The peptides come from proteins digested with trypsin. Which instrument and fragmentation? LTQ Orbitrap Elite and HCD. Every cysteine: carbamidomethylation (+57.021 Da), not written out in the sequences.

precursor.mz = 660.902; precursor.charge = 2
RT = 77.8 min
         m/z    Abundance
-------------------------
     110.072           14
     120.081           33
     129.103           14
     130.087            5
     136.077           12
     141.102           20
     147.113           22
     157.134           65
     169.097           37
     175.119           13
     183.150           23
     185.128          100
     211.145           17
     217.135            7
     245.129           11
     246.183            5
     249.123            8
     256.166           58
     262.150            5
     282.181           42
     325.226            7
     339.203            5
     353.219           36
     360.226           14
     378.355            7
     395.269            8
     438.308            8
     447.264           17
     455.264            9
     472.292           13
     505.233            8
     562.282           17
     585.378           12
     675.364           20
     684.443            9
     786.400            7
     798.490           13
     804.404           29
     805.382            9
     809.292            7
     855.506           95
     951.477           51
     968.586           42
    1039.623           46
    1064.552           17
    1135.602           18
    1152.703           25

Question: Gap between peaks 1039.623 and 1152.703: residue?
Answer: The difference is 113.080, which corresponds to leucine or isoleucine (L/I), residue mass 113.084.

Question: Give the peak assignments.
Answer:
ion	m/z
y1+	175.119
y2+	262.150
y4+	472.292
y5+	585.378
y6+	684.443
y7+	798.490
y8+	855.506
y9+	968.586
y10+	1039.623
y11+	1152.703
b2+	169.097
b3+	282.181
b4+	353.219
y2-NH3+	245.129
y4-NH3+	455.264
a2+	141.102
a4+	325.226
LA-CO internal	157.134
PL-CO internal	183.150
LA internal	185.128
PL internal	211.145

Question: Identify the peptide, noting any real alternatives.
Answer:
1. APLAIGNVLPLSR 99%

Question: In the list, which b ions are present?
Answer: b2, b3 and b4.